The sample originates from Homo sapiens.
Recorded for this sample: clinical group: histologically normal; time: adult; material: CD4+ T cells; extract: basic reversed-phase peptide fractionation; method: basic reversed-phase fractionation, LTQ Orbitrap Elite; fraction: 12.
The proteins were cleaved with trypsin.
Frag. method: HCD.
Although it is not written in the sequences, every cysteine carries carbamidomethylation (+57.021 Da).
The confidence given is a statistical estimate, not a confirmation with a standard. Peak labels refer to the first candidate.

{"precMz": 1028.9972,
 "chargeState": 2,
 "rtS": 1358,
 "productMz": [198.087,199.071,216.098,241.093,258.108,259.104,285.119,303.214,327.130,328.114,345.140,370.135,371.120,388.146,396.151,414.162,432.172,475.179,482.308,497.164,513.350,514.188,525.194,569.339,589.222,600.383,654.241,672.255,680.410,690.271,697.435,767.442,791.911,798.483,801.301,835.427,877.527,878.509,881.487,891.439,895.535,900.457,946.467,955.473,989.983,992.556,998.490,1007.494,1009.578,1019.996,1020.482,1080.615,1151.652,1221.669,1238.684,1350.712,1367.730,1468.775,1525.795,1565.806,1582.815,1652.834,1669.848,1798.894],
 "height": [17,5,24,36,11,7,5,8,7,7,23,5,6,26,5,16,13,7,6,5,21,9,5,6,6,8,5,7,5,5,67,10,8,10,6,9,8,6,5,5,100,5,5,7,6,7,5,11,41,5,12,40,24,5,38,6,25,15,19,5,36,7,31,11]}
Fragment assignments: y2 +RK = 303.214; y4 +PI = 513.350; y5 +S = 600.383; y6 +P = 697.435; y7 +T = 798.483; y8 +P = 895.535; y9 +N = 1009.578; y10 +A = 1080.615; y11 +A = 1151.652; y12 +S = 1238.684; y13 +E = 1367.730; y14 +T = 1468.775; y15 +G = 1525.795; y16 +G = 1582.815; y16++ = 791.911; y17 +S = 1669.848; y17++ = 835.427; y18 +E = 1798.894; b2 +[Carbamyl]-SQ = 259.104; b3 +E = 388.146; b4 +S = 475.179; b6 +GG = 589.222; b7 +T = 690.271; y6-NH3 = 680.410; y8-H2O = 877.527; y8-NH3 = 878.509; y9-NH3 = 992.556; y12-NH3 = 1221.669; y13-NH3 = 1350.712; y17-NH3 = 1652.834; y18-NH3++ = 891.439; y19-NH3++ = 955.473; b2-H2O = 241.093; b3-H2O = 370.135; b3-NH3 = 371.120; b5-H2O = 514.188; b7-H2O = 672.255; b8-H2O = 801.301; parent-H2O++ = 1019.996; parent-NH3++ = 1020.482; GGT-H2O internal = 198.087; GGT internal = 216.098; QE internal = 258.108; QES-H2O internal = 327.130; QES internal = 345.140
Putative peptide: [Carbamyl]-SQESGGTESAANPTPSPIRK
Confidence in the match: confident, 99%
Also possible: -
Mass error: -1.1 ppm